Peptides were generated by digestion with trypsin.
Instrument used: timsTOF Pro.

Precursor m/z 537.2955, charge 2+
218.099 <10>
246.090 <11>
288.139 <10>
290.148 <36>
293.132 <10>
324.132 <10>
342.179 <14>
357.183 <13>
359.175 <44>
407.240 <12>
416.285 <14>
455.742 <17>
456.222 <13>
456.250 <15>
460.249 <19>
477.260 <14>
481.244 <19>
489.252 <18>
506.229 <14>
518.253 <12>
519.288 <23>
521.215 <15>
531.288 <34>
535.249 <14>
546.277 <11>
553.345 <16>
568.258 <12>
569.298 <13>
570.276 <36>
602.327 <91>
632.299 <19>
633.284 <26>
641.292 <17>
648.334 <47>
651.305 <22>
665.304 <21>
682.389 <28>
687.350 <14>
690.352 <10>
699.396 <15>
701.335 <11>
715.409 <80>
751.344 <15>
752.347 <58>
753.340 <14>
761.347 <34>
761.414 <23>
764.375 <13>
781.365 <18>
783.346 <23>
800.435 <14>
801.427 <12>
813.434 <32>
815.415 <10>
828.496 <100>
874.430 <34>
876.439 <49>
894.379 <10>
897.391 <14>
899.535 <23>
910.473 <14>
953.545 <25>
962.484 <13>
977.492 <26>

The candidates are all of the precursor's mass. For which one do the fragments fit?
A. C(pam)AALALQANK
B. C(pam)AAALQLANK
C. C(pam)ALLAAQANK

C, sequence C(pam)ALLAAQANK. The b and y ions that match come to 5 for A, 4 for B and 9 for C.

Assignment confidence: secure, 99%
Peak identities: 218.099 [a2] | 246.090 [b2] | 342.179 [internal-AAQA] | 359.175 [b3] | 460.249 [y4] | 531.288 [y5] | 602.327 [y6] | 715.409 [y7] | 813.434 [b8] | 828.496 [y8] | 899.535 [y9]